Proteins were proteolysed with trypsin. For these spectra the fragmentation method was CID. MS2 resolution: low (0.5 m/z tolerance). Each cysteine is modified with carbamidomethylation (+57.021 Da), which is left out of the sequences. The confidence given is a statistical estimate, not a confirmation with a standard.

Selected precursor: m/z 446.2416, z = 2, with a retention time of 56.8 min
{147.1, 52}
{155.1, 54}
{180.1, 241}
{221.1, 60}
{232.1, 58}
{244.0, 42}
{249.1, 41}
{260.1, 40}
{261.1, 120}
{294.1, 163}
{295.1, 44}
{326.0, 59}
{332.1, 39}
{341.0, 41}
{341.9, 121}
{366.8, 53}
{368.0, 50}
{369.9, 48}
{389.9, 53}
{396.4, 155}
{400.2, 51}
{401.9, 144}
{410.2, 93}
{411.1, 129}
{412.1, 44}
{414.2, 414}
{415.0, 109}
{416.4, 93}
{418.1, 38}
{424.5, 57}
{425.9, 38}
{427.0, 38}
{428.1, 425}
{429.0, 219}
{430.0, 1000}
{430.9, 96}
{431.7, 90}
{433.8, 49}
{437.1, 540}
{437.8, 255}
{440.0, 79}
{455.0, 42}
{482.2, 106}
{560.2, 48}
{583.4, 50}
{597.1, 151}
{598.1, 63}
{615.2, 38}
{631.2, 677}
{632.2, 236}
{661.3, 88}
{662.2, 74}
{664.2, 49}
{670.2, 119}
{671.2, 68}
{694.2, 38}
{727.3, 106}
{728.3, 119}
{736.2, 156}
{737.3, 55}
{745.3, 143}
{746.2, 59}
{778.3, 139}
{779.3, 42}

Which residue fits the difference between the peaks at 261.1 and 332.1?
Gap of 71.0 observed, consistent with residue mass 71.0 for alanine (A).

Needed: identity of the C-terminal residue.
The residue is lysine (K).

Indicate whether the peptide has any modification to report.
Yes: oxidation on M2.

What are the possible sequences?
#1 LM[Oxidation]ANWLK (0.98)

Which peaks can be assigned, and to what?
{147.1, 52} y1
{155.1, 54} none
{180.1, 241} none
{221.1, 60} none
{232.1, 58} none
{244.0, 42} none
{249.1, 41} none
{260.1, 40} y2
{261.1, 120} b2
{294.1, 163} none
{295.1, 44} none
{326.0, 59} none
{332.1, 39} b3
{341.0, 41} none
{341.9, 121} none
{366.8, 53} none
{368.0, 50} none
{369.9, 48} none
{389.9, 53} none
{396.4, 155} none
{400.2, 51} none
{401.9, 144} none
{410.2, 93} none
{411.1, 129} none
{412.1, 44} none
{414.2, 414} none
{415.0, 109} none
{416.4, 93} none
{418.1, 38} none
{424.5, 57} none
{425.9, 38} none
{427.0, 38} none
{428.1, 425} b4-H2O or y3-H2O
{429.0, 219} none
{430.0, 1000} none
{430.9, 96} none
{431.7, 90} none
{433.8, 49} none
{437.1, 540} precursor-H2O^2+
{437.8, 255} none
{440.0, 79} none
{455.0, 42} none
{482.2, 106} none
{560.2, 48} y4
{583.4, 50} none
{597.1, 151} none
{598.1, 63} none
{615.2, 38} b5-NH3
{631.2, 677} y5
{632.2, 236} none
{661.3, 88} none
{662.2, 74} none
{664.2, 49} none
{670.2, 119} none
{671.2, 68} none
{694.2, 38} none
{727.3, 106} b6-H2O
{728.3, 119} b6-NH3
{736.2, 156} none
{737.3, 55} none
{745.3, 143} b6
{746.2, 59} b6 isotope
{778.3, 139} y6
{779.3, 42} y6 isotope

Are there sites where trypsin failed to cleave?
Zero missed sites.